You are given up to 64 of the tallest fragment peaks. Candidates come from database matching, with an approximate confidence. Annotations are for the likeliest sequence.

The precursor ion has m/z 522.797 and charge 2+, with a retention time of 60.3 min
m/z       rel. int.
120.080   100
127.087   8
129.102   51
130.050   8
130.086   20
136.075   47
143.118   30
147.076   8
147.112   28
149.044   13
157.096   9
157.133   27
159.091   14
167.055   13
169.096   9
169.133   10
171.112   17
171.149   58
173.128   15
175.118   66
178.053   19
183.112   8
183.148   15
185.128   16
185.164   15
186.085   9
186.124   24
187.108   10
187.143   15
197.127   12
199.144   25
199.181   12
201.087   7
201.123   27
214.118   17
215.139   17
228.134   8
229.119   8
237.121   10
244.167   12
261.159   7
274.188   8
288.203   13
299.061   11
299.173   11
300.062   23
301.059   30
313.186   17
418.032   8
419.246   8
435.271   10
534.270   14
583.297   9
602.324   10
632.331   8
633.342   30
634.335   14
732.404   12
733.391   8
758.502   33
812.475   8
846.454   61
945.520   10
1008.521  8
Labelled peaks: 175.118 -> y1 +R, 419.246 -> y3 +IM, 534.270 -> y4 +D, 633.342 -> y5 +V, 732.404 -> y6 +V, 846.454 -> y7 +N, 945.520 -> y8 +V, 199.144 -> b2 +VV, 313.186 -> b3 +N, 171.149 -> a2
Sequences that fit:
1. VVNVVDIMR | 0.50
2. VVNVVDLMR | 0.50
These differ only by I and L, which have the same mass.

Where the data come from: Sample conditions: material: tomb wall material. Proteolytic enzyme: trypsin. The mass spectrometer used for acquisition was Orbitrap Exploris 480.